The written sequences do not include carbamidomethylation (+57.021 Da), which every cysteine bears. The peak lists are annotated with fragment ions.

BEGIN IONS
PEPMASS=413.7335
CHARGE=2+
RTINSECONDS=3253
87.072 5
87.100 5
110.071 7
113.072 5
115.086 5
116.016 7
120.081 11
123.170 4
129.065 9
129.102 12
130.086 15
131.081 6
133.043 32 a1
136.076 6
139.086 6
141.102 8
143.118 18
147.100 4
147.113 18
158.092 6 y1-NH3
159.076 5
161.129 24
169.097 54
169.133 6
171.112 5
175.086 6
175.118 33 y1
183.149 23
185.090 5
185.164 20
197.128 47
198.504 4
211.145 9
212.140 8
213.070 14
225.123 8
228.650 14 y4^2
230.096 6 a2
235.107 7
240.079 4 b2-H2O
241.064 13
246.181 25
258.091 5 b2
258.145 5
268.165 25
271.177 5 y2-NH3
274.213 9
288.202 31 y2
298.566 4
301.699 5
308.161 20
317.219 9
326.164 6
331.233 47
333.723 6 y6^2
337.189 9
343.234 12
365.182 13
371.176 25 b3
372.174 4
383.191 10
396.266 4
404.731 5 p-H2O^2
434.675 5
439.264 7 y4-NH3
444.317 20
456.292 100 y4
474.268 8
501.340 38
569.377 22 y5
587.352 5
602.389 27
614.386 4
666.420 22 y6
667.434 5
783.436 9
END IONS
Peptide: CPLPALR
Estimated probability: 95%
Runners-up: none
Mass error: -0.8 ppm
Share of listed intensity explained: 30%
Cleavages seen: 5 of 6
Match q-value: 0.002
Protein match: Indole-3-glycerol phosphate synthase (trpC, Q1LIH3)
Position in protein: 122-128
Measured neutral mass: 825.452 Da
Peptide ends: one end was not made by the enzyme

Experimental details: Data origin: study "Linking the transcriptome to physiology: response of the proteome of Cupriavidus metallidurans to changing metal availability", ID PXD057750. Taxon: Cupriavidus metallidurans CH34. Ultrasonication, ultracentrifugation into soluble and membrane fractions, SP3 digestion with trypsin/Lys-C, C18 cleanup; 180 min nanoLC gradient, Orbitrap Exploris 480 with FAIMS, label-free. Experimental condition: medium: Tris-buffered mineral salt medium with sodium gluconate. Proteolytic enzyme: trypsin. Fragmentation: HCD; instrument: Orbitrap Exploris 480.